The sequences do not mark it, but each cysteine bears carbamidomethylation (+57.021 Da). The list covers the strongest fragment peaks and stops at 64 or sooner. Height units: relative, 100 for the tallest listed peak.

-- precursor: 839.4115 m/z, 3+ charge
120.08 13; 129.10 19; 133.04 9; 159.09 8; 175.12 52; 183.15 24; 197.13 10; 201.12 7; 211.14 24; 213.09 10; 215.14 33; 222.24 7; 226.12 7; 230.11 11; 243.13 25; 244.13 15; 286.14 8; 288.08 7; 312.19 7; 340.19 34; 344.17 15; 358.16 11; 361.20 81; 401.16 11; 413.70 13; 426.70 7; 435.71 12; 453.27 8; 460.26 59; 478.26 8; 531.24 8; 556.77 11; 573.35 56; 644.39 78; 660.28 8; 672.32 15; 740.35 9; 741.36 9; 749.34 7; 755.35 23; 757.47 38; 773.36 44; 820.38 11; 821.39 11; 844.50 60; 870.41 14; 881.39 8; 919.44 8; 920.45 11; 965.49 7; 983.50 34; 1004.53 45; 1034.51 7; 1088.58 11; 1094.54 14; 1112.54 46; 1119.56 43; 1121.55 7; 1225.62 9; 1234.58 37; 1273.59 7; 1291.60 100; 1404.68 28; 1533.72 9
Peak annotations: 175.12: y1, 361.20: y2, 460.26: y3, 573.35: y4, 644.39: y5, 757.47: y6, 844.50: y7, 1004.53: y8, 1119.56: y9, 1234.58: y10, 1291.60: y11, 1404.68: y12, 1533.72: y13, 243.13: b2, 358.16: b3, 672.32: b6, 773.36: b7, 870.41: b8, 435.71: b8 2+, 983.50: b9, 1112.54: b10, 556.77: b10 2+, 1225.62: b11, 344.17: y2-NH3, 1273.59: y11-H2O, 755.35: b7-H2O, 426.70: b8-H2O 2+, 965.49: b9-H2O, 1094.54: b10-H2O, 215.14: a2, 183.15: internal-PL-CO, 201.12: internal-SL, 211.14: internal-PL, 244.13: internal-DK, 286.14: internal-LGD, 288.08: internal-GDD, 312.19: internal-TPL, 340.19: internal-PLE, 401.16: internal-LGDD, 453.27: internal-PLEL, 133.04: imm(C(cam)), 159.09: imm(W)
Putative peptide: LEDKGETPLELGDDCSLALVWR
Estimated confidence: 99%
Other possibilities: none
Modified residues: only the fixed ones | Theoretical neutral mass: 2515.2265 Da | Mass error: -5.5 ppm | Explained intensity: 85% | Bonds covered: 18 of 21 | Protein's organism: Mus musculus | Precursor neutral mass: 2515.213 Da

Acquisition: Derived from Mus musculus. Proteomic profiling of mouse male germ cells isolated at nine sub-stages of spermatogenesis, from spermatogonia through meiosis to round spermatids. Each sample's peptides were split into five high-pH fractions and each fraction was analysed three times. Conditions of this sample: material: male germ cells; fraction: fraction 1. The proteins underwent trypsin digestion. Acquired on Q Exactive HF with HCD.